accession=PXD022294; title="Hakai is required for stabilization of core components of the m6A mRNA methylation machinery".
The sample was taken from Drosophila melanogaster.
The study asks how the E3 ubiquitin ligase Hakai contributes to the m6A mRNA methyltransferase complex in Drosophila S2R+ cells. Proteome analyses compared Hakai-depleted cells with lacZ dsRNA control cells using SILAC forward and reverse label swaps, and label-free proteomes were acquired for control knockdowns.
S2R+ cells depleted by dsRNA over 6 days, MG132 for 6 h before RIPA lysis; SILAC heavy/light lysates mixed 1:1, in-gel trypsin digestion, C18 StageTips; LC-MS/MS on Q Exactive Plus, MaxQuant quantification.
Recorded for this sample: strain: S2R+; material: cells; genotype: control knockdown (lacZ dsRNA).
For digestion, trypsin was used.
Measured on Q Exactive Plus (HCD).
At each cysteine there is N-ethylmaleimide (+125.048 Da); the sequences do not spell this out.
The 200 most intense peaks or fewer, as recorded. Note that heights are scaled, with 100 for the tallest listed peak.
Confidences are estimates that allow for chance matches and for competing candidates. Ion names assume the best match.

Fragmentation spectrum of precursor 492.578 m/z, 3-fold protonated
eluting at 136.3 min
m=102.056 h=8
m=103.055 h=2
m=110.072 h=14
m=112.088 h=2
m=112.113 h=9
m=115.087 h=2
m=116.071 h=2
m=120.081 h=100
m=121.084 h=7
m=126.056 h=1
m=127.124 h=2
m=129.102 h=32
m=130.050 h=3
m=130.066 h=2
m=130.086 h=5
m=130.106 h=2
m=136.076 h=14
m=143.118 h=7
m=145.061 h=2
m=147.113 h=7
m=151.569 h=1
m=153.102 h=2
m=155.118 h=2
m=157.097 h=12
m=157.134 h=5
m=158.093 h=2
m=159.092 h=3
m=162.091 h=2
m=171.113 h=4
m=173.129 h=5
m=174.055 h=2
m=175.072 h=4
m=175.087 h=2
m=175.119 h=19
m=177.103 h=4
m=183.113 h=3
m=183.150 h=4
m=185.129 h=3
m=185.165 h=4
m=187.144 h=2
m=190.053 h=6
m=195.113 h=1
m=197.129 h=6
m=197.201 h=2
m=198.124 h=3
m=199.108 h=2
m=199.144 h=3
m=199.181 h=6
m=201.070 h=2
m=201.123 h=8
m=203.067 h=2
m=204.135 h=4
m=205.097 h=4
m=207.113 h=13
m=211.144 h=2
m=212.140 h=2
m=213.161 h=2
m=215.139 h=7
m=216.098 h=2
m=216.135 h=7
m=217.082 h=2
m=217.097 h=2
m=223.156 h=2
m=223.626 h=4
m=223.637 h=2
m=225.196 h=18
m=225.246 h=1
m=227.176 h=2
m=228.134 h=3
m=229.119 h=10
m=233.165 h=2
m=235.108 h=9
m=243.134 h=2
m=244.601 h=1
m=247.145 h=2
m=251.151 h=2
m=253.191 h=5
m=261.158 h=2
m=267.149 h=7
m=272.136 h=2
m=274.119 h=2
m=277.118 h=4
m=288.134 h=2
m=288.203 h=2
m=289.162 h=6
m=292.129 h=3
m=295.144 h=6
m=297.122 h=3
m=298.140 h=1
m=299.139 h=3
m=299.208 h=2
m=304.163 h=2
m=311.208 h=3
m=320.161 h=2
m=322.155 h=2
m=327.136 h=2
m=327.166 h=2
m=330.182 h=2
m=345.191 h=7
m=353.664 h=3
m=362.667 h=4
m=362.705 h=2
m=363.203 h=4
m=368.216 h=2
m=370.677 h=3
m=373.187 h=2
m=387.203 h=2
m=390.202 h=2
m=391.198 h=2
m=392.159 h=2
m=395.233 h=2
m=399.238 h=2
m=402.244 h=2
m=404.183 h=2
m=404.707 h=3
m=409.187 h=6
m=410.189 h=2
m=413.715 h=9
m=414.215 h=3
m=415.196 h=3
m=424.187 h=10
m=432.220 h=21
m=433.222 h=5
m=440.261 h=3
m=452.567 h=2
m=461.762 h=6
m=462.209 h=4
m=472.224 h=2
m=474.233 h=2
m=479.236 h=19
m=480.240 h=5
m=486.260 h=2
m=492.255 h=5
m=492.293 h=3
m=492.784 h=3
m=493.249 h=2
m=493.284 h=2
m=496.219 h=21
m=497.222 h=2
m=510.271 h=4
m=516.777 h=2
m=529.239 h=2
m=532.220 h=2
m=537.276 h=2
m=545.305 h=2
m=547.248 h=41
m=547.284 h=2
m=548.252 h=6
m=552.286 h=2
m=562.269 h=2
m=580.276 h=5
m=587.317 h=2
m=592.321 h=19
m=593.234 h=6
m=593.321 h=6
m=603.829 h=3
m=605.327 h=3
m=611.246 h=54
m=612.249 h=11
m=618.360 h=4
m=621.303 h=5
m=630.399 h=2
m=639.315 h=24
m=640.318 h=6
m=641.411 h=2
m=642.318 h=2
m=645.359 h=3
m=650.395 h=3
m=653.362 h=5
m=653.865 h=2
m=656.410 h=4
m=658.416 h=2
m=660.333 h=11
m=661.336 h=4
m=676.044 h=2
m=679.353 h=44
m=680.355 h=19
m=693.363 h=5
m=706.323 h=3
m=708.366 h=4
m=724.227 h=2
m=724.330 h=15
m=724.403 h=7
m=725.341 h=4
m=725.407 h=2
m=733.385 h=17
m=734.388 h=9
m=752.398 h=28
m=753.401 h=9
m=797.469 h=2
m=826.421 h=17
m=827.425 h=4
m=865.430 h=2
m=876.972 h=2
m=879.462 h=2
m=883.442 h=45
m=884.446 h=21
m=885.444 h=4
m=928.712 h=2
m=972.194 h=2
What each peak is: 175.119 y_1 +R; 322.155 y_2 +M(ox); 409.187 y_3 +S; 205.097 y_3 2+; 496.219 y_4 +S; 611.246 y_5 +D; 724.330 y_6 +L; 362.667 y_6 2+; 216.135 b_2 +SK; 363.203 b_3 +F; 510.271 b_4 +F; 639.315 b_5 +E; 320.161 b_5 2+; 752.398 b_6 +I; 158.093 y_1-NH3; 392.159 y_3-NH3; 432.220 y_4-CH4SO; 547.248 y_5-CH4SO; 593.234 y_5-H2O; 297.122 y_5-H2O 2+; 660.333 y_6-CH4SO; 706.323 y_6-H2O; 353.664 y_6-H2O 2+; 198.124 b_2-H2O; 199.108 b_2-NH3; 345.191 b_3-H2O; 621.303 b_5-H2O; 724.403 a_6; 390.202 int(FEI); 424.187 int(FFE); 552.286 int(KFFE); 102.056 Imm-E; 112.088 Imm-R-NH3; 120.081 Imm-F; 121.084 Imm-F isotope; 410.189 y_3 isotope; 433.222 y_4-CH4SO isotope; 497.222 y_4 isotope; 548.252 y_5-CH4SO isotope; 612.249 y_5 isotope; 640.318 b_5 isotope; 661.336 y_6-CH4SO isotope; 725.407 a_6 isotope; 753.401 b_6 isotope
Suggested sequence: SKFFEILDSSM(ox)R [high, 99%]
Formula: C65H102N16O21S | Intensity explained: 40% | Bonds covered: 10 of 11 | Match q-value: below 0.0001 | Protein match: Transcription-associated protein 1 (Nipped-A, Q8I8U7) | Position in protein: 2378-2389 | Species: Drosophila melanogaster | Neutral mass: 1474.712 Da | Order not fixed by the main ion series: S1-K2